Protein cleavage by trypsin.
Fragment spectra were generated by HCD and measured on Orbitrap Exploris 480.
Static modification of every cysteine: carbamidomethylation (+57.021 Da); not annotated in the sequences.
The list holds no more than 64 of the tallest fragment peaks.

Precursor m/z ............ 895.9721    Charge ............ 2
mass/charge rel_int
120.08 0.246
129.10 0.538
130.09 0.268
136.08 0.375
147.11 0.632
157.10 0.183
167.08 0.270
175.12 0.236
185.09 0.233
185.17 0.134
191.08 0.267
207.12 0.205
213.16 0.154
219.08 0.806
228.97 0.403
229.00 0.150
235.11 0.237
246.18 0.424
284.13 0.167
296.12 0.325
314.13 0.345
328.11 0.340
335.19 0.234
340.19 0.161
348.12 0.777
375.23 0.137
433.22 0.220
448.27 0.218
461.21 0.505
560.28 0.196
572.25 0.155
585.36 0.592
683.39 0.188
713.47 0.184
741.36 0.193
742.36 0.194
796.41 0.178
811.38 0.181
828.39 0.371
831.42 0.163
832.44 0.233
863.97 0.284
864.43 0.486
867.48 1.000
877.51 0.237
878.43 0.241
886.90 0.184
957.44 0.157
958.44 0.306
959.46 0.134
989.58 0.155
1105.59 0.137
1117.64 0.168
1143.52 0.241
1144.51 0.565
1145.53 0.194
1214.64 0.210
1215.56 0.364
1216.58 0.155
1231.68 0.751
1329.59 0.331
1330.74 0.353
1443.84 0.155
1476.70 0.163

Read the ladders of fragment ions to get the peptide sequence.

The neutral mass of the precursor (m/z 895.9721, 2+) is 1789.930 Da.

Series: y; read from: C-terminus; start: water plus a proton (19.018):
y1 147.11: +128.09 = K
y2 246.18: +99.07 = V
y3 375.23: +129.05 = E
y5 585.36: +210.13 = a gap that fits L/I + P (order open)
y6 713.47: +128.11 = K
y8 989.58: +276.11 = a gap that fits E + F (order open)
y9 1117.64: +128.06 = Q
y10 1231.68: +114.04 = N
y11 1330.74: +99.06 = V
y12 1443.84: +113.10 = L/I
Last y ion to MH+: 347.10 = a gap (residues unknown)

b series, N-terminal residue first, counted from a proton (1.007):
b2 219.08: +218.07 = a gap that fits A + M(+15.99), or M + S (order open)
b3 348.12: +129.04 = E
b4 461.21: +113.09 = L/I
b5 560.28: +99.07 = V

Combined: (218.07 Da)ELVNQ(276.11 Da)K(210.13 Da)EVK. These steps give only the mass of each gap. Read L as L or I.

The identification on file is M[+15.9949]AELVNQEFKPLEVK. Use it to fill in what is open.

- M[+15.9949]A: calculated 218.073, observed 218.07
- EF: calculated 276.111, observed 276.11
- PL: calculated 210.137, observed 210.13
The peptide's calculated mass is 1789.928 Da.

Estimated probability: 99%
What each peak is:
- 120.08: imm(F)
- 129.10: y1-H2O+
- 130.09: y1-NH3+
- 147.11: y1+
- 191.08: a2+
- 219.08: b2+
- 246.18: y2+
- 284.13: b3-CH4SO+
- 340.19: int(PLE)
- 348.12: b3+
- 375.23: y3+
- 433.22: a4+
- 461.21: b4+
- 560.28: b5+
- 585.36: y5+
- 713.47: y6+
- 989.58: y8+
- 1117.64: y9+
- 1214.64: y10-NH3+
- 1231.68: y10+
- 1330.74: y11+
- 1443.84: y12+